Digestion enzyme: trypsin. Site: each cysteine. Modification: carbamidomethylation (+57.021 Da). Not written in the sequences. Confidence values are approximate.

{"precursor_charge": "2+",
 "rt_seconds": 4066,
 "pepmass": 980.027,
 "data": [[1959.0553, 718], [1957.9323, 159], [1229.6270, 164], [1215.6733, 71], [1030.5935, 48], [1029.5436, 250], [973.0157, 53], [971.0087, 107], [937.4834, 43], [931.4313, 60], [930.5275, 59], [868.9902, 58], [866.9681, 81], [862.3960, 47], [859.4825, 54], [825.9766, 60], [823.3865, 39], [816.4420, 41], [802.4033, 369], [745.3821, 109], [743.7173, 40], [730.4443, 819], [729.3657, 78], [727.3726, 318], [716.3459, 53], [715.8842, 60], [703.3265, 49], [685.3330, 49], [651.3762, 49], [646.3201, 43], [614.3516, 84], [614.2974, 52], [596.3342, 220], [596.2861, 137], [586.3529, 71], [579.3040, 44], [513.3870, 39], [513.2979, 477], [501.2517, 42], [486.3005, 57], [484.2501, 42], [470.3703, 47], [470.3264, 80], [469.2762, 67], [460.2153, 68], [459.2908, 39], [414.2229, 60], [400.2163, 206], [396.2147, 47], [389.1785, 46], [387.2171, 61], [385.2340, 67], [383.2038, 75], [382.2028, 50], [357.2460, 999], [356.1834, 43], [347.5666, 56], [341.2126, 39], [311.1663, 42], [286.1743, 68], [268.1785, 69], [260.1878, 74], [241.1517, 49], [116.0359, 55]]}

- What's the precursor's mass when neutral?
  That works out to 1958.039 Da: (m/z − 1.00728) × 2.

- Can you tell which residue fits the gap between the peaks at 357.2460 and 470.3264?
  The difference is 113.0804, which corresponds to leucine or isoleucine (L/I), residue mass 113.0841.

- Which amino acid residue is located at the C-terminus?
  K = lysine.

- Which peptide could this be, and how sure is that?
  1. VQTAITMGQVAEPYIPLK | almost certain, 99%

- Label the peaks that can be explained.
  y3 at 357.2460 | y6 at 730.4443 | parent at 1959.0553 | b5 at 513.2979 | b8 at 802.4033 | b7-H2O at 727.3726 | b10 at 1029.5436 | b6-H2O at 596.3342 | b4 at 400.2163 | b12 at 1229.6270 | b7 at 745.3821 | parent-H2O 2+ at 971.0087 | b6 at 614.3516 | y4 at 470.3264 | a6 at 586.3529 | TAI internal at 286.1743 | TAIT internal at 387.2171 | y8 at 930.5275 | y7 at 859.4825 | b4-H2O at 382.2028 | b3-H2O at 311.1663

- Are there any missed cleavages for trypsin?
  No missed cleavages.